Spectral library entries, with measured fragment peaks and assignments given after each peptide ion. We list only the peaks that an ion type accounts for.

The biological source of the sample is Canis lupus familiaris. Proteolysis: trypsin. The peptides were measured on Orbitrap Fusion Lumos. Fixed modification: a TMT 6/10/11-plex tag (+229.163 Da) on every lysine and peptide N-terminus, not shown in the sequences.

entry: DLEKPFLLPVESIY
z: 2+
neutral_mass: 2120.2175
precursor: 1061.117
#Mass	abundance	annotation
169.134	114	PV-CO internal
197.128	185	PV internal
230.170	311	whole tag
326.170	85	PVE internal
345.196	91	b1
413.204	151	PVES internal
587.323	142	b3
944.580	388	b4
1160.708	226	a6
1188.705	568	b6
1273.792	386	a7
1301.789	999	b7
1386.875	150	a8
1414.871	663	b8
1610.999	112	b10
$$$$
Assignment confidence: 99%